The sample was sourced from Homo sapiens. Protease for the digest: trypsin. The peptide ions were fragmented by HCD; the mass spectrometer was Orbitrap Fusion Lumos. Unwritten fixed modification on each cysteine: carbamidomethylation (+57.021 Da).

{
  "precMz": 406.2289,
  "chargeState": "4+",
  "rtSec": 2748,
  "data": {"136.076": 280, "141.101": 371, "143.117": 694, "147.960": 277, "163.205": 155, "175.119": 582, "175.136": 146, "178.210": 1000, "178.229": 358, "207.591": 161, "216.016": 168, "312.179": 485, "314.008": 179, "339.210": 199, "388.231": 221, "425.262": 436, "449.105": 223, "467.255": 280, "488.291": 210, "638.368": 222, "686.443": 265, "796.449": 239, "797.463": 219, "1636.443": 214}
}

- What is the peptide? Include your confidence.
  GLK(gg)YIHSANVLHR
Match probability: 99%

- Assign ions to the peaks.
    143.117 a2
  175.119 y1
  312.179 y2
  425.262 y3
  467.255 y8++
  136.076 imm Y
  796.449 y7
  638.368 y5

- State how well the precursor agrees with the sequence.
  Taking 406.2285 as the calculated m/z, the error equals +1.0 ppm.